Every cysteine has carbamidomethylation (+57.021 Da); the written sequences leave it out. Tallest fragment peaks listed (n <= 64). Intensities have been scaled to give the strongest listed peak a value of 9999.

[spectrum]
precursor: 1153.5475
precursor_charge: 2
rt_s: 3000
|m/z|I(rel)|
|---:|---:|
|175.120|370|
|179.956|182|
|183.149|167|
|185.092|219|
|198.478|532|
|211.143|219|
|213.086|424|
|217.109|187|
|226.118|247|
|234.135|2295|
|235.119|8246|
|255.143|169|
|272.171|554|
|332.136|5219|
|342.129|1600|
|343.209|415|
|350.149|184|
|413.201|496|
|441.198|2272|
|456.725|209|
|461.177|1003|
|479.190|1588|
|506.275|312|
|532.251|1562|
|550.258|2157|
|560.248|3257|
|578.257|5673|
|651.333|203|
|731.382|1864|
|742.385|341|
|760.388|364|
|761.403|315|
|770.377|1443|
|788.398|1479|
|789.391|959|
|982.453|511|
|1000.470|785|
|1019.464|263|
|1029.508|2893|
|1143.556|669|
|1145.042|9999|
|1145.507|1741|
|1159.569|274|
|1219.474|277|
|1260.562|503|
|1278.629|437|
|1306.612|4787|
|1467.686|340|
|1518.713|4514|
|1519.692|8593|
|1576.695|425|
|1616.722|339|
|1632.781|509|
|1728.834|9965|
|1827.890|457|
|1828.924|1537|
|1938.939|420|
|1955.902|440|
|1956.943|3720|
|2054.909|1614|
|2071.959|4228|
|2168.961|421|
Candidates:
  HPDEVPIPDYNPSNPQYAPR - 99%
PTMs: none
Chemical formula: C103H148N28O33
Monoisotopic mass: 2305.0764 Da
Error: +1.8 ppm
Bond coverage: 13 of 19
Source protein: Ysc84 actin-binding domain-containing protein (SMACR_08560, A0A8S9A4L9)
Organism: Sordaria macrospora
Observed mass: 2305.080 Da
Peaks accounted for: y1+ = 175.120, int(PI-CO) = 183.149, int(PS) = 185.092, int(PI) = 211.143, int(PD) = 213.086, b2-H2O+ = 217.109, int(PQ) = 226.118, b2+ = 235.119, y2-NH3+ = 255.143, y2+ = 272.171, b3-H2O+ = 332.136, int(PDE) = 342.129, y3+ = 343.209, b3+ = 350.149, int(PDEV) = 441.198, b4-H2O+ = 461.177, b4+ = 479.190, y4+ = 506.275, a5+ = 550.258, b5-H2O+ = 560.248, b5+ = 578.257, int(PDEVPI) = 651.333, y6+ = 731.382, b7-H2O+ = 770.377, b7+ = 788.398, b17++ = 982.453, b9+ = 1000.470, y9+ = 1029.508, y10+ = 1143.556, prec-NH3++ = 1145.042, b10-H2O+ = 1145.507, b11-NH3+ = 1260.562, y11+ = 1306.612, y13+ = 1518.713, y15+ = 1728.834, y16+ = 1827.890, y17-H2O+ = 1938.939, y17+ = 1956.943, y18-NH3+ = 2054.909, y18+ = 2071.959

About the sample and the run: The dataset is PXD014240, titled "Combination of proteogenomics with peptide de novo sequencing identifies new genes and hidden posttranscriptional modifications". The analysed material came from Sordaria macrospora. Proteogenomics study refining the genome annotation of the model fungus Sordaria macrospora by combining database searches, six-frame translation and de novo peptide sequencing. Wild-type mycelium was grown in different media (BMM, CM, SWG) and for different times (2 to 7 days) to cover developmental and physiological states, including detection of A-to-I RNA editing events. Sample conditions: strain: R19027 (wild type); genotype: wild type; genome: PRJNA391581; material: mycelium; time: 7 days; medium: BMM liquid medium; method: trypsin digestion, pH 8. Proteins were digested with trypsin.